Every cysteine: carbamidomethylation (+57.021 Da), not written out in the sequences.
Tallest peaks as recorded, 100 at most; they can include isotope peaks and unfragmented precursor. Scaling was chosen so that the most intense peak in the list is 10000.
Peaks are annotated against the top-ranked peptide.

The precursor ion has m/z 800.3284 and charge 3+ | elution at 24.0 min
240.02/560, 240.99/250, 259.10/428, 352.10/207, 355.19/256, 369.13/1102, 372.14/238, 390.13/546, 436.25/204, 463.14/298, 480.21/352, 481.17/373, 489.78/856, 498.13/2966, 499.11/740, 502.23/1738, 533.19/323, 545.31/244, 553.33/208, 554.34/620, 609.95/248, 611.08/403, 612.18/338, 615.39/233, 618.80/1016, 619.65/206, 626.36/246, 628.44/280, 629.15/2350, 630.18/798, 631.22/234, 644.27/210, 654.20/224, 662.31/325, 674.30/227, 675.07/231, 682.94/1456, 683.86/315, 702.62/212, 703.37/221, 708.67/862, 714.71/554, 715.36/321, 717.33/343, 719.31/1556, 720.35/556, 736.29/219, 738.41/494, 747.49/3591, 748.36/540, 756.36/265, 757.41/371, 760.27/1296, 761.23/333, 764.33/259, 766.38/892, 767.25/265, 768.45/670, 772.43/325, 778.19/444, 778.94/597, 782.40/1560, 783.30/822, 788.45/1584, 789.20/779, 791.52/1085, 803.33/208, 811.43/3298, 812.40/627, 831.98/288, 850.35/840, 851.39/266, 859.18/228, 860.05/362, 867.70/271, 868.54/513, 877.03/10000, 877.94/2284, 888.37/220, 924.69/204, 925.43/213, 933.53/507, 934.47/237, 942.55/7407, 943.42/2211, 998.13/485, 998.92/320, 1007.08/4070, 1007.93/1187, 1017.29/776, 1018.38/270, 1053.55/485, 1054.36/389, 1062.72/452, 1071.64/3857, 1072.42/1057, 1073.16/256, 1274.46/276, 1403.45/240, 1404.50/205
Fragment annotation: 877.03 is y14++, 942.55 is y15++, 1007.08 is y16++, 1071.64 is y17++, 747.49 is y12++, 811.43 is y13++, 498.13 is b4-H2O+, 629.15 is b5-H2O+, 719.31 is y6+, 682.94 is y11++, 760.27 is b6-H2O+, 369.13 is b3-H2O+, 618.80 is y10++, 766.38 is b12-H2O++, 489.78 is y8++, 850.35 is y7+, 554.34 is y9++, 720.35 is y6+ isotope, 778.19 is b6+, 662.31 is y5+, 533.19 is y4+, 851.39 is y7+ isotope, 644.27 is y5-H2O+
Matches:
1) EQEEMMQEQEEKMGEQEEK, probability 0.99
Formula: C94H151N25O42S3
Theoretical neutral mass: 2397.9611 Da
Matched intensity: 56%
Cleavages seen: 14 of 18
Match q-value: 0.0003
Order not fixed by the main ion series: E1-Q2, Q16-K19

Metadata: Sample details: run type: standard; material: synthetic tryptic peptide pool. The fragmentation method was CID, and the measurements were made on Orbitrap Fusion ETD. Expect fragment mass errors of up to 0.5 m/z. Sample: chemically synthesised peptides.